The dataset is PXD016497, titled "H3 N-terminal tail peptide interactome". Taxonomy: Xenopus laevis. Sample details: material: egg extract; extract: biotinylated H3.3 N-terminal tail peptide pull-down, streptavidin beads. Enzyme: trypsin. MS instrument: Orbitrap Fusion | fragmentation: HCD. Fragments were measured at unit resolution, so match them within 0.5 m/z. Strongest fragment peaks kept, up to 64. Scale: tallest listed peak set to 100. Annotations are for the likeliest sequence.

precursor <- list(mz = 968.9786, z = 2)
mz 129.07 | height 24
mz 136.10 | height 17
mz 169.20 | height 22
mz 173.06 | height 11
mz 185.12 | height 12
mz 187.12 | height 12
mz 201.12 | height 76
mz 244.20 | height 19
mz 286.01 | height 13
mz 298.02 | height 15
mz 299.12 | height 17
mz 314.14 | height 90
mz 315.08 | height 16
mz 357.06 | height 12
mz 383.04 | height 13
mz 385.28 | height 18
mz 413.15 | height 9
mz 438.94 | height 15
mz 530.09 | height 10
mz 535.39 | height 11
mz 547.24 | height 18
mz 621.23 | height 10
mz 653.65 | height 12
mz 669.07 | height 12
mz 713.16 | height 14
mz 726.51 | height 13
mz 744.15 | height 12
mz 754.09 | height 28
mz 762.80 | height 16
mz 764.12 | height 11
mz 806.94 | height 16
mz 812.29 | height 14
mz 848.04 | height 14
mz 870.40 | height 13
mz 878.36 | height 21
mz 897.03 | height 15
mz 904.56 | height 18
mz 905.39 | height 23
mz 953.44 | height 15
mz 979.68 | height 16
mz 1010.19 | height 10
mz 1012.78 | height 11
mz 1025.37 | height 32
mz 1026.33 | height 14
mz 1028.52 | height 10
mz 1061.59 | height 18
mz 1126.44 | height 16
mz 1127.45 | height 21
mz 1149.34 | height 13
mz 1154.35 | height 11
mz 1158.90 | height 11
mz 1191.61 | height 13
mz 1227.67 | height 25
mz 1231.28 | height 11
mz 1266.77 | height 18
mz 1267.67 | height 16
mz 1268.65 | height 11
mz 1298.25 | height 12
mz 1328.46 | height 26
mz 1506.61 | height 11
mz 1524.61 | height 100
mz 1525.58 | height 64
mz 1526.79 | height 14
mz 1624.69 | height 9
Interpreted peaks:
m/z 547.24: y5
m/z 878.36: y8
m/z 1025.37: y9
m/z 1126.44: y10
m/z 1328.46: y12
m/z 1524.61: y14
m/z 762.80: y14(2+)
m/z 812.29: y15(2+)
m/z 201.12: b2
m/z 314.14: b3
m/z 413.15: b4
m/z 129.07: y1-H2O
m/z 173.06: a2
m/z 385.28: a4
m/z 1026.33: y9 iso1
m/z 1525.58: y14 iso1
Sequences that fit:
- AEIVPVTTTFTDDQGNTK 99%
Mods: none; Chemical formula: C83H133N21O32; Precursor mass error: +0.0 ppm; Matched intensity: 44%; Bonds covered: 8 of 17; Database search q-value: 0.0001; Precursor neutral mass: 1935.943 Da; Order not fixed by the main ion series: A1-E2, P5-V6, T11-D13, Q14-K18